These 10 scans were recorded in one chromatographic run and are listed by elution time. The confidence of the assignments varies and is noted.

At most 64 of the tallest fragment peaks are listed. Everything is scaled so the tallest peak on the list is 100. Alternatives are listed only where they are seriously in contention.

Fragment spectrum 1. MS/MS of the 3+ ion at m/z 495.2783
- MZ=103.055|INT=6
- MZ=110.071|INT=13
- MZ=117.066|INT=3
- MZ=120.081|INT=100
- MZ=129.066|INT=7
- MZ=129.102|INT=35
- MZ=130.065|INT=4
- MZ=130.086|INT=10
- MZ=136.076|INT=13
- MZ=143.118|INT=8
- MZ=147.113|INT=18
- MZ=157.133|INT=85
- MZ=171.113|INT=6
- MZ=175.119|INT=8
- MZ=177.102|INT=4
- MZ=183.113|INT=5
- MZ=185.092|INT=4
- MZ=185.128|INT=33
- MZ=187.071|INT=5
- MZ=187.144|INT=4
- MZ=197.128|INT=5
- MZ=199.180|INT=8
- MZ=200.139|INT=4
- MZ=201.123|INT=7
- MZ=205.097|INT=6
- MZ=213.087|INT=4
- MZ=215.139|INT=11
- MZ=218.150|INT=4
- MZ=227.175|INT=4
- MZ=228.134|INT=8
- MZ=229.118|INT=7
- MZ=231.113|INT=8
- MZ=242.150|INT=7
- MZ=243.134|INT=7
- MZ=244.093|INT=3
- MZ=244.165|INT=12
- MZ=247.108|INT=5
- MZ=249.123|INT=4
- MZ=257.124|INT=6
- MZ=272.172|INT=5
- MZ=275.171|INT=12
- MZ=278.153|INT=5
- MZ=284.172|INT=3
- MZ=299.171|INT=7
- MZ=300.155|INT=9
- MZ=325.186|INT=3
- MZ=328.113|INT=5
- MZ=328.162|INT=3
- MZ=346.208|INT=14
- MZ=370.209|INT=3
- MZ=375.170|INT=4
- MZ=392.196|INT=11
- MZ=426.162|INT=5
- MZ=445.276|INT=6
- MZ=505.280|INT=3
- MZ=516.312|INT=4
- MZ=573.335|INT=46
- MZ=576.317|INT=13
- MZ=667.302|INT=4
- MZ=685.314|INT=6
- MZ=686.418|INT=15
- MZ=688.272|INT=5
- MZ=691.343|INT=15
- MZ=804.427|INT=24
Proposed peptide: LEGQGAQ[Deamidated]ILGAVAGAK (55%) / LEGQ[Deamidated]GAQILGAVAGAK (25%) / LEGQGAQILGAVAGAK isolated at M+1 (5%)
Explained peaks, taking the likeliest candidate: y1 147.11, y2 218.15, y3 275.17, y4 346.21, y5 445.28, y6 516.31, y7 573.34, y8 686.42, b2 243.13, b3 300.16, b7 685.31, y1-H2O 129.10, y1-NH3 130.09, y2-H2O 200.14, y2-NH3 201.12, b7-H2O 667.30, a2 215.14, internal GAV 228.13, internal LGA 242.15, internal QGA 257.12, internal GAVA 299.17

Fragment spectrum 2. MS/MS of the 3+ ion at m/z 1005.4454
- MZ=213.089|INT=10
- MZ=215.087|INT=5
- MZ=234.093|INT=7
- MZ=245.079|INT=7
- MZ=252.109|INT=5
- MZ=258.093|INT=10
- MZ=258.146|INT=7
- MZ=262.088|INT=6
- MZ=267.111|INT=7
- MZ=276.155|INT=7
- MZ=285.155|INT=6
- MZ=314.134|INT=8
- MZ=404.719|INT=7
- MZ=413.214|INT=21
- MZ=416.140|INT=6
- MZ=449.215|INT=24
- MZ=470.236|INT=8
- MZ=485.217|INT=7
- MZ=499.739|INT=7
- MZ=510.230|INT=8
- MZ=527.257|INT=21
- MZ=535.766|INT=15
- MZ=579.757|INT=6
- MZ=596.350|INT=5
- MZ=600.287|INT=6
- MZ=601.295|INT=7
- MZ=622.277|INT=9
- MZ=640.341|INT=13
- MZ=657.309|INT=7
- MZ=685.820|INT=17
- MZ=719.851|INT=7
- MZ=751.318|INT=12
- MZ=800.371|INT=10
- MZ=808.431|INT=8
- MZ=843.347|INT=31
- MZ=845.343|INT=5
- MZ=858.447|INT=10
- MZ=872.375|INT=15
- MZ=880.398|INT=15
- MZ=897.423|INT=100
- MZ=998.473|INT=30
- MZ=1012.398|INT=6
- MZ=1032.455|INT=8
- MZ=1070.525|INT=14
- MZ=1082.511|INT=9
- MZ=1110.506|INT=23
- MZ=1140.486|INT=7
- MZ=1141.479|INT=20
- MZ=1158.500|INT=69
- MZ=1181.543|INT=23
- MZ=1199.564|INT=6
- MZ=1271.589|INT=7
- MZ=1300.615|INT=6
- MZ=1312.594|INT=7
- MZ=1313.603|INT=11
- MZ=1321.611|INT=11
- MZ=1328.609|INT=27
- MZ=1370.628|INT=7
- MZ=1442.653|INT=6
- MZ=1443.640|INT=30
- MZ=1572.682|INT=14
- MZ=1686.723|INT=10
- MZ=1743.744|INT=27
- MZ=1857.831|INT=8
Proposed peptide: C[Pyro-carbamidomethyl]VMPDTRPGIAFDENGIC[Carbamidomethyl]TPC[Carbamidomethyl]LNHEK (65%)
Explained peaks: y2 276.16, y3 413.21, y4 527.26, y5 640.34, y6 800.37, y7 897.42, y7++ 449.22, y8 998.47, y8++ 499.74, y9 1158.50, y9++ 579.76, y10 1271.59, y12 1442.65, b7 843.35, b10 1110.51, b11 1181.54, b12 1328.61, b13 1443.64, b14 1572.68, b15 1686.72, b16 1743.74, b16++ 872.38, y2-H2O 258.15, y4-NH3 510.23, y7-NH3 880.40, y9-H2O 1140.49, y9-NH3 1141.48, y23-NH3++ 1312.59, a2 215.09, a10 1082.51, a12 1300.62, internal PD 213.09, internal C[Carbamidomethyl]T-CO 234.09, internal DE 245.08, internal NH 252.11, internal PC[Carbamidomethyl] 258.09, internal C[Carbamidomethyl]T 262.09, internal HE 267.11, internal NGI 285.16, internal PDT 314.13, internal DENG 416.14, internal PDTR 470.24, internal PC[Carbamidomethyl]LN 485.22, internal PGIAFD 601.30, internal PC[Carbamidomethyl]LNH 622.28, internal PC[Carbamidomethyl]LNHE 751.32

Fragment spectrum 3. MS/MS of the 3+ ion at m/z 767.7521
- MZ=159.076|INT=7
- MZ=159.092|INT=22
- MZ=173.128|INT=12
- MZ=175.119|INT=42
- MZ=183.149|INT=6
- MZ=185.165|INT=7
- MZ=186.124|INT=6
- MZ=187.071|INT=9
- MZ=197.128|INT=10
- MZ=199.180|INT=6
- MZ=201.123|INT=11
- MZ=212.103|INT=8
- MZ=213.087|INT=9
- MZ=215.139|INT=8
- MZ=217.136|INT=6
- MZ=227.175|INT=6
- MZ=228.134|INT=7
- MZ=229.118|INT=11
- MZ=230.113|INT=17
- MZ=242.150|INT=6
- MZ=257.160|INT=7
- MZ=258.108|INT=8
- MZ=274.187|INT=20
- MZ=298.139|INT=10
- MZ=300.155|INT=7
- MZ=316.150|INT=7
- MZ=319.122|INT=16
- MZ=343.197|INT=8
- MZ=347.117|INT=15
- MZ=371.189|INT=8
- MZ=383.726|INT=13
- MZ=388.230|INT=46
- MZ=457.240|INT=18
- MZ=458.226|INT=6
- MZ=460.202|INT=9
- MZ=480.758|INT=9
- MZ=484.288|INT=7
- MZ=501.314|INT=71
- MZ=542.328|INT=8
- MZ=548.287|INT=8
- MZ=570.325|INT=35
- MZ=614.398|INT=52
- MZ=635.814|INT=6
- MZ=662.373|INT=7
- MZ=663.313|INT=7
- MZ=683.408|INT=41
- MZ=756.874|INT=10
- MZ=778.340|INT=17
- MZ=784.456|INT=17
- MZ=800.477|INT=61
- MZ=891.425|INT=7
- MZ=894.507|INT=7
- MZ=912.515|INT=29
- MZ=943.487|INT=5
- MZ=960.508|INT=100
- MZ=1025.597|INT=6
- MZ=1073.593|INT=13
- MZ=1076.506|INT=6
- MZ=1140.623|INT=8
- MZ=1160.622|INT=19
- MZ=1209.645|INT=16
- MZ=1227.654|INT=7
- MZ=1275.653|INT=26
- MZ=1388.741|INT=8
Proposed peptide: KADAALLTQLDSIC[Carbamidomethyl]WLLNVR isolated at M+1 (99%)
Explained peaks: y1 175.12, y2 274.19, y3 388.23, y4 501.31, y5 614.40, y6 800.48, y7 960.51, y7++ 480.76, y8 1073.59, y9 1160.62, y10 1275.65, y11 1388.74, b5 457.24, b6 570.33, b7 683.41, b8 784.46, b9 912.52, b10 1025.60, b11 1140.62, b12 1227.65, y2-NH3 257.16, y4-NH3 484.29, y7-NH3 943.49, b3-NH3 298.14, b8-H2O++ 383.73, b9-H2O 894.51, b12-H2O 1209.65, a6 542.33, internal AD-CO 159.08, internal SI-CO 173.13, internal AD 187.07, internal LT-H2O 197.13, internal LL-CO 199.18, internal SI 201.12, internal TQ-H2O 212.10, internal LT 215.14, internal LL 227.18, internal LN 228.13, internal LD 229.12, internal TQ 230.11, internal QL 242.15, internal ADA 258.11, internal LDS 316.15, internal C[Carbamidomethyl]W-CO 319.12, internal LTQ 343.20, internal C[Carbamidomethyl]W 347.12, internal TQLD 458.23, internal IC[Carbamidomethyl]W 460.20, Imm-W 159.09

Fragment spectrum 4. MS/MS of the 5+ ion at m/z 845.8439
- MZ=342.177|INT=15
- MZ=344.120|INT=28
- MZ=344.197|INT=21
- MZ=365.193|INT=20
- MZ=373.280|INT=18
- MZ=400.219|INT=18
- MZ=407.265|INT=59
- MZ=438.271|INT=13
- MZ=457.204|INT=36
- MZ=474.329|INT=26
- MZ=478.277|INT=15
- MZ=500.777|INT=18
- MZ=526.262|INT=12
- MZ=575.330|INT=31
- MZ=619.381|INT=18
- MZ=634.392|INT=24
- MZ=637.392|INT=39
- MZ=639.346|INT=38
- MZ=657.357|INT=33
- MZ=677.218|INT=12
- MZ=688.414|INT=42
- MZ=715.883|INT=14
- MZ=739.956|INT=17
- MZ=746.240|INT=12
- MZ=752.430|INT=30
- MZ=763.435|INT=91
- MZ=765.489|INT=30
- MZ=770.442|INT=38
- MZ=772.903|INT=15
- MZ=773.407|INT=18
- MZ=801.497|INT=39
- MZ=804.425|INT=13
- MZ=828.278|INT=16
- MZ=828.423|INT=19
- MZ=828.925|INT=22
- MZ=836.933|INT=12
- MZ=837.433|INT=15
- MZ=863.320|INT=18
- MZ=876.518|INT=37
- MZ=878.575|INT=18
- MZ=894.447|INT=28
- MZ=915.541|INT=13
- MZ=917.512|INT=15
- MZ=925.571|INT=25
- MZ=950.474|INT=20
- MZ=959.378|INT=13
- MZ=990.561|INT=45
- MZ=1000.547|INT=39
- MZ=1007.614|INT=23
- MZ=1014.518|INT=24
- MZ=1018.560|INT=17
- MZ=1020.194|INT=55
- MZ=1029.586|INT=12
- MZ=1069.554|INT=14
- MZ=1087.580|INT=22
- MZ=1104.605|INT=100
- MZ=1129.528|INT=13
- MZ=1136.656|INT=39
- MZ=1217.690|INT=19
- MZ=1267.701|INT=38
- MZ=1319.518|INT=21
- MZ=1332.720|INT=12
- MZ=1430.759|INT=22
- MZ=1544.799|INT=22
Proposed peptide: EKNTALLFTFPLINHLINNNQDQNYMEEIKYTLLK isolated at M+2 (90%)
Explained peaks: y3 373.28, y4 474.33, y5 637.39, y6 765.49, y7 878.58, y8 1007.61, y9 1136.66, y10 1267.70, y11 1430.76, y11++ 715.88, y12 1544.80, y12++ 772.90, y13++ 836.93, y14++ 894.45, y25+++ 1020.19, b6 657.36, b7 770.44, b8 917.51, b9 1018.56, y5-H2O 619.38, y13-NH3++ 828.42, b5-H2O 526.26, b6-H2O 639.35, b7-H2O 752.43, b9-H2O 1000.55, b9-H2O++ 500.78, a3 344.20, a9 990.56, internal INN 342.18, internal INH 365.19, internal NTAL 400.22, internal PLIN 438.27, internal LINH 478.28, internal PLINH 575.33, internal PLINHL 688.41, y12++ 13C 773.41, y13-NH3++ 13C 828.93, y13++ 13C 837.43

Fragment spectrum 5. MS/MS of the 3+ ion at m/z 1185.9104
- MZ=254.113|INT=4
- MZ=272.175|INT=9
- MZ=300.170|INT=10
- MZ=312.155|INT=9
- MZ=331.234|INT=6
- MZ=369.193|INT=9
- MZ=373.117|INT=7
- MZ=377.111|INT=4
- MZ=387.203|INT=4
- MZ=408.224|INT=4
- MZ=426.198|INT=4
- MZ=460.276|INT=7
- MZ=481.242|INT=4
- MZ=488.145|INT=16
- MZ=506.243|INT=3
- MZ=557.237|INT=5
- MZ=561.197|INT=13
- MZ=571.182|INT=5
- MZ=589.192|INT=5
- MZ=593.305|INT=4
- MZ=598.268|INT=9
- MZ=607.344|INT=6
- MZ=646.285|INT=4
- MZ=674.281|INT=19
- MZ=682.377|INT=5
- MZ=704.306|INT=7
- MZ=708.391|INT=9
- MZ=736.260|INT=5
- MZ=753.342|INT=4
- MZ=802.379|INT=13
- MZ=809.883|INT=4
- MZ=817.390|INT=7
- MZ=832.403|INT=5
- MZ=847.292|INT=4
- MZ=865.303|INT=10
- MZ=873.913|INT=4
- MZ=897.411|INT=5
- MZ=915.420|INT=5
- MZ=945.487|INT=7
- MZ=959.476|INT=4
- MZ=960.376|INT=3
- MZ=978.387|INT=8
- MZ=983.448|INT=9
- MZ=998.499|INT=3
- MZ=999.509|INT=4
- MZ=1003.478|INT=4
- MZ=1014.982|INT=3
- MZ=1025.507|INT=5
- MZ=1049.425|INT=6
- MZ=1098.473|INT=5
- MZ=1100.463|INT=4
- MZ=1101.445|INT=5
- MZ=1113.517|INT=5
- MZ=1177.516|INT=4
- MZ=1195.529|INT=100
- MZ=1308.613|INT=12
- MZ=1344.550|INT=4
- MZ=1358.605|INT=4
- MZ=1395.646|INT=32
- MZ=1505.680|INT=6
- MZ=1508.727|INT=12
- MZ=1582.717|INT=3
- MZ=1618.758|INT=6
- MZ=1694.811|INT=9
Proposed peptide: QLPSSC[Carbamidomethyl]ELKPVDGGMFIWLSLPDC[Carbamidomethyl]DTFELAK isolated at M+2 (90%)
Explained peaks: y3 331.23, y4 460.28, y5 607.34, y6 708.39, y8 983.45, y9 1098.47, y10 1195.53, y10++ 598.27, y11 1308.61, y12 1395.65, y13 1508.73, y14 1694.81, b8 915.42, b16++ 873.91, y10-H2O 1177.52, b4-H2O 408.22, b8-H2O 897.41, b9-H2O 1025.51, b15-NH3 1582.72, b18-NH3++ 1014.98, internal IW-CO 272.18, internal IW 300.17, internal PVD 312.16, internal WLS-H2O 369.19, internal PDC[Carbamidomethyl] 373.12, internal SC[Carbamidomethyl]E 377.11, internal WLS 387.20, internal PVDGG 426.20, internal PDC[Carbamidomethyl]D 488.15, internal PVDGGM 557.24, internal PSSC[Carbamidomethyl]E 561.20, internal PDC[Carbamidomethyl]DT 589.19, internal PSSC[Carbamidomethyl]EL 674.28, internal PDC[Carbamidomethyl]DTF 736.26

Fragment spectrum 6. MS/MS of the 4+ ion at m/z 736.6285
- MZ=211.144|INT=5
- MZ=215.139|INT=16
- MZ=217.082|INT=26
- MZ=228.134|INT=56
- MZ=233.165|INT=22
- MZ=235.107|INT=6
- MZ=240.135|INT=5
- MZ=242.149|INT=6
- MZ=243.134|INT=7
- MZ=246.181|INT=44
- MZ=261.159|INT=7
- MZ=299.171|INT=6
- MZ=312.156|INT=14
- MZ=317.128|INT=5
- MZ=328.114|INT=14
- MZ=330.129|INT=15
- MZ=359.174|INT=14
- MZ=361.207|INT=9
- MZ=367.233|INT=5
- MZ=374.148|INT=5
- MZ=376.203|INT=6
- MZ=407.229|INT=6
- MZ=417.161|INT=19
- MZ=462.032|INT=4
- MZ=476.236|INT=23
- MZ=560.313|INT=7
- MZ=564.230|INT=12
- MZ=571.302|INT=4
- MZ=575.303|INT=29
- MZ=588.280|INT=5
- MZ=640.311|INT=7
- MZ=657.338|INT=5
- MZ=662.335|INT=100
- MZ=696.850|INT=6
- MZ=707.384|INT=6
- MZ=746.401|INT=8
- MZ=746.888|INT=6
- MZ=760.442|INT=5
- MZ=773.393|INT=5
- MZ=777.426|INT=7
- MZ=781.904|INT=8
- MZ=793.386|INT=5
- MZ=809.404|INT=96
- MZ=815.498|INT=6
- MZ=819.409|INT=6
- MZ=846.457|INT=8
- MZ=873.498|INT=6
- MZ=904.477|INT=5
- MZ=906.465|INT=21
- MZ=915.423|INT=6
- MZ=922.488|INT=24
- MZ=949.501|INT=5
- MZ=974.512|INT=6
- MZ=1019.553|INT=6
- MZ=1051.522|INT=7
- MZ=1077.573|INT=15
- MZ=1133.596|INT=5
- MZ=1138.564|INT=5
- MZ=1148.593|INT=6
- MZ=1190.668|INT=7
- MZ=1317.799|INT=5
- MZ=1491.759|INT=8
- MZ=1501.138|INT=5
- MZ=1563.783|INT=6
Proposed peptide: LNMQGLLEDLHQVAIESELFSVDDVK isolated at M+1 (99%)
Explained peaks: y2 246.18, y3 361.21, y4 476.24, y5 575.30, y6 662.34, y7 809.40, y8 922.49, y9 1051.52, y10 1138.56, b2 228.13, b3 359.17, b6 657.34, b12++ 696.85, b13 1491.76, b14++ 781.90, y8-H2O 904.48, b6-NH3 640.31, b14-NH3++ 773.39, internal LE-CO 215.14, internal ES 217.08, internal LF-CO 233.17, internal FS 235.11, internal LE 243.13, internal LF 261.16, internal QGL 299.17, internal MQG 317.13, internal VDD 330.13, internal NMQ 374.15, internal SVDD 417.16

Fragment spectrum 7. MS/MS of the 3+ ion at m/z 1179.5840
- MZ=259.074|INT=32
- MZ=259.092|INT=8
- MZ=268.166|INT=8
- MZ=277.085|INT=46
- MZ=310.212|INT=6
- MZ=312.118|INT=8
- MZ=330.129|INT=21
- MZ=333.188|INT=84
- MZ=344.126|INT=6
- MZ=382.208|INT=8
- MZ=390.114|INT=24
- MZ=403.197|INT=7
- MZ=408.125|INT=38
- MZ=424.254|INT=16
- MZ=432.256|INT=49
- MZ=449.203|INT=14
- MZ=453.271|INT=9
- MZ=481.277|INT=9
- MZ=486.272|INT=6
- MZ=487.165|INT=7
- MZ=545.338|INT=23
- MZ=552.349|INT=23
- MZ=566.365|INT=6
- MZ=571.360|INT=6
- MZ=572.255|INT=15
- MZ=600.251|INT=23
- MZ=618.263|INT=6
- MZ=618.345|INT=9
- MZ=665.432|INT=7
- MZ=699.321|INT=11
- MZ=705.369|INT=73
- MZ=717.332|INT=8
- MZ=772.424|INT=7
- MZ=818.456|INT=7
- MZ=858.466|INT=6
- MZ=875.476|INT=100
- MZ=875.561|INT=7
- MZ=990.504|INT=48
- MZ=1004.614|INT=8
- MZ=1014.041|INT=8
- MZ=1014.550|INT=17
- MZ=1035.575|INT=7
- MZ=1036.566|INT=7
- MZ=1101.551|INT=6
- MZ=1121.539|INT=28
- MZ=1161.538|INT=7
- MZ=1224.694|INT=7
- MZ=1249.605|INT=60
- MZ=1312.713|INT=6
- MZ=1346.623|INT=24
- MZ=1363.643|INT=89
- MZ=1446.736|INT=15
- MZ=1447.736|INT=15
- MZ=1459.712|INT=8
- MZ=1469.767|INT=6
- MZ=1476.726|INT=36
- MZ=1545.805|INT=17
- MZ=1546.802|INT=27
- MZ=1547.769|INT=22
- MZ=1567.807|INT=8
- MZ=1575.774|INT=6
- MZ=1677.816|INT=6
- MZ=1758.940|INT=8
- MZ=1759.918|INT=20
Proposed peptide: EM[Oxidation]MPIVNKPLIEYGVEEAINAGMDGIC[Carbamidomethyl]IVTGR isolated at M+1 (90%) / EM[Oxidation]MPIVN[Deamidated]KPLIEYGVEEAINAGMDGIC[Carbamidomethyl]IVTGR (5%)
Either deamidation, or the instrument picked a heavier isotope.
Explained peaks, taking the likeliest candidate: y3 333.19, y4 432.26, y5 545.34, y6 705.37, y7 818.46, y8 875.48, y9 990.50, y10 1121.54, y12 1249.61, y13 1363.64, y14 1476.73, y15 1547.77, b2 277.09, b3 408.13, b5 618.26, b6 717.33, y11-NH3 1161.54, y13-NH3 1346.62, y14-NH3 1459.71, b2-H2O 259.07, b3-CH4SO 344.13, b3-H2O 390.11, b4-H2O 487.17, b5-H2O 600.25, b6-H2O 699.32, internal EE 259.09, internal PIV 310.21, internal EEA-H2O 312.12, internal EEA 330.13, internal PIVN 424.25, internal EYGV 449.20, internal PLIE 453.27, internal IC[Carbamidomethyl]IV 486.27, internal PIVNK 552.35

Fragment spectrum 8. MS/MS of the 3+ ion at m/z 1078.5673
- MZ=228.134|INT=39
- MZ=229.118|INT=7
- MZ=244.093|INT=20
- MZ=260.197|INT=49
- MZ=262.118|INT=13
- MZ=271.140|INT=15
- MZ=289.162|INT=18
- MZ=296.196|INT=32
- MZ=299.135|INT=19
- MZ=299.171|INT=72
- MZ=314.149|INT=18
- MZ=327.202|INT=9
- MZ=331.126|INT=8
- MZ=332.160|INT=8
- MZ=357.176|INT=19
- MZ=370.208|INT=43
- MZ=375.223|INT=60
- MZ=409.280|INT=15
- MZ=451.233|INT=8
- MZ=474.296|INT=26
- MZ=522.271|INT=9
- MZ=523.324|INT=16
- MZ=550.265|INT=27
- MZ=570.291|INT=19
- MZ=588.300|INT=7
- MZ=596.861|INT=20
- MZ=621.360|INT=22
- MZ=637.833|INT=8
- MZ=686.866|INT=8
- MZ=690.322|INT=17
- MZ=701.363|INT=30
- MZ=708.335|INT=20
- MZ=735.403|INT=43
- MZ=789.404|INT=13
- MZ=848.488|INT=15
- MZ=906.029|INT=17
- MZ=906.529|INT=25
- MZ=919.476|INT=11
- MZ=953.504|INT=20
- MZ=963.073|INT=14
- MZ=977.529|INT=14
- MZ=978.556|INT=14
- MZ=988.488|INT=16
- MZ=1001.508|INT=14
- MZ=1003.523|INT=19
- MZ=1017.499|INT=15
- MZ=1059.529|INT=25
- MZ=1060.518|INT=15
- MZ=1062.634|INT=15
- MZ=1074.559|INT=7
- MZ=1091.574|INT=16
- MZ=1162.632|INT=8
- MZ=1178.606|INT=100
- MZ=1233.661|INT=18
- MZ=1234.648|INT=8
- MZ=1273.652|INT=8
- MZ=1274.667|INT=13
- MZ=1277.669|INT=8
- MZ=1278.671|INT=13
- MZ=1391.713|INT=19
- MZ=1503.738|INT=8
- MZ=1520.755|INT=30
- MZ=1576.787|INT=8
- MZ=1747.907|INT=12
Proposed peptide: VAQAPSFFASAPVVINIENVSNEINFVDLK isolated at M+1 (95%)
Explained peaks: y2 260.20, y3 375.22, y4 474.30, y5 621.36, y6 735.40, y7 848.49, y8 977.53, y9 1091.57, y10 1178.61, y11 1277.67, y12 1391.71, y13 1520.76, b3 299.17, b4 370.21, b7 701.36, b13 1273.65, y13-NH3 1503.74, b10-H2O 988.49, b11-H2O 1059.53, b11-NH3 1060.52, internal IN 228.13, internal DL 229.12, internal EN 244.09, internal NF 262.12, internal AQA 271.14, internal PVV 296.20, internal PSF-H2O 314.15, internal VIN 327.20, internal SNE 331.13, internal PSF 332.16, internal NIE 357.18, internal PVVI 409.28, internal PVVIN 523.32, internal PSFFA 550.27, y11 13C 1278.67

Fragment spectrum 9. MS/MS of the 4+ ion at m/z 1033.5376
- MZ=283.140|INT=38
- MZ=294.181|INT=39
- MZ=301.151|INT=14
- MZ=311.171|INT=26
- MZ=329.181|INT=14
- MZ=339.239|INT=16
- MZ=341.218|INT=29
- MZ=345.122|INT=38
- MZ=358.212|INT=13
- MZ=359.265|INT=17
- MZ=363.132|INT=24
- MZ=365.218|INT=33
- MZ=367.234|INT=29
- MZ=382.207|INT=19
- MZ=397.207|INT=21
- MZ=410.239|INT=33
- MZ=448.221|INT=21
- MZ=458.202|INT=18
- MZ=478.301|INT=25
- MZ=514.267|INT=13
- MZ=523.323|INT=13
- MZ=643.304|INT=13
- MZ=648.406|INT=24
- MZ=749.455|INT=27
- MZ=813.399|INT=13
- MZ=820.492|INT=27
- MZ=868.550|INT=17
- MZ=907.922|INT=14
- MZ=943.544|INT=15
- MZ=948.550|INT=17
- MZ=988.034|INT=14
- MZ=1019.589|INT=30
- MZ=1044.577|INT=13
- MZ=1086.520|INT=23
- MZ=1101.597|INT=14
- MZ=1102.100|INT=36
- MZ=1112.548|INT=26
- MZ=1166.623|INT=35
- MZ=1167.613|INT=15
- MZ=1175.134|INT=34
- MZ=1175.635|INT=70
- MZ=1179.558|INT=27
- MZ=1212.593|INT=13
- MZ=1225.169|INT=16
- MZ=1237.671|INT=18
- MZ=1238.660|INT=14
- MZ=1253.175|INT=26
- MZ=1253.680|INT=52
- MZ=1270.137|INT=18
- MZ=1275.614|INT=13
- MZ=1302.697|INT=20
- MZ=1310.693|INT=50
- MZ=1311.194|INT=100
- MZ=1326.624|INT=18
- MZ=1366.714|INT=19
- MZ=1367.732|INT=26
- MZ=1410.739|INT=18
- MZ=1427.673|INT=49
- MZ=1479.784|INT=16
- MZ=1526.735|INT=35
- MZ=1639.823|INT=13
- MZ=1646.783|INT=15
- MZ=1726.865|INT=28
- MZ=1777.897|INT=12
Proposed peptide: NVSVNEPQFTGHFPQMPIFPGVLILEAM[Oxidation]AQATGLLAFK isolated at M+2 (80%)
Explained peaks: y2 294.18, y3 365.22, y4 478.30, y6 648.41, y7 749.46, y8 820.49, y9 948.55, y10 1019.59, y11 1166.62, y12 1237.67, y13 1366.71, y14 1479.78, b3 301.15, b5 514.27, b6 643.30, b22++ 1212.59, y13-CH4SO 1302.70, y20-H2O++ 1044.58, b3-H2O 283.14, b4-H2O 382.21, internal PIF 358.21, internal PGVL 367.23

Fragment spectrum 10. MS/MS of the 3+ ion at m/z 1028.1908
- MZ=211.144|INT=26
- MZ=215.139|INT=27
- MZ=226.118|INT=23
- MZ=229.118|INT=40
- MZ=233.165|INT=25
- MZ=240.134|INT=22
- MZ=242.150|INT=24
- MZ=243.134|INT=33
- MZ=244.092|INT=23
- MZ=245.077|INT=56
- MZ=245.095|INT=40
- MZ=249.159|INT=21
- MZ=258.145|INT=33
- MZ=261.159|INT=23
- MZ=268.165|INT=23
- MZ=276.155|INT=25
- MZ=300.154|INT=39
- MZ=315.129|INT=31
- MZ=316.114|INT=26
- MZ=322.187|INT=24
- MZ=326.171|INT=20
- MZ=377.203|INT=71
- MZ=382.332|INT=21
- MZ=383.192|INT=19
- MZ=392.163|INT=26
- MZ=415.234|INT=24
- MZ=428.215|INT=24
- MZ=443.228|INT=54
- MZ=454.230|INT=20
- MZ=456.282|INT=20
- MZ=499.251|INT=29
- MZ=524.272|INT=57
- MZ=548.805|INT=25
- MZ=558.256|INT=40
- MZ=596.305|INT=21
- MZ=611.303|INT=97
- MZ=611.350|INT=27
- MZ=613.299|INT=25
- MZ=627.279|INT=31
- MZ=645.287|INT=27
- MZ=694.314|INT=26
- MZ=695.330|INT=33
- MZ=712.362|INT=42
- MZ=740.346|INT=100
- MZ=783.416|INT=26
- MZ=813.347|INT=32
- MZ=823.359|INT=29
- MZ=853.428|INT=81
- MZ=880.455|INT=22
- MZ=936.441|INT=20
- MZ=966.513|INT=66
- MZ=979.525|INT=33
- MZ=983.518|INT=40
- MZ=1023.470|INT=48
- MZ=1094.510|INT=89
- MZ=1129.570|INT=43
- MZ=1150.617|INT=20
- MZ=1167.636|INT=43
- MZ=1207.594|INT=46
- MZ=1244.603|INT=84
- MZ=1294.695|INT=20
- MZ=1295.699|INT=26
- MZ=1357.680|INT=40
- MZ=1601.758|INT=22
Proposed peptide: ALENANVTLGLALAEDEIDYLLESFTEK isolated at M+1 (99%)
Explained peaks: y2 276.16, y3 377.20, y4 524.27, y5 611.30, y6 740.35, y7 853.43, y8 966.51, y9 1129.57, y10 1244.60, y11 1357.68, y13 1601.76, b4 428.22, b5 499.25, b6 613.30, b7 712.36, b10 983.52, b12 1167.64, y2-H2O 258.15, b7-NH3 695.33, b12-NH3 1150.62, internal TL 215.14, internal ID 229.12, internal GLA 242.15, internal LE 243.13, internal EN 244.09, internal ED 245.08, internal ENA 315.13, internal AED 316.11

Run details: This sample is of Aliivibrio salmonicida LFI1238 origin. The protein sample was treated with trypsin for digestion. Instrument = Q Exactive; fragmentation = HCD.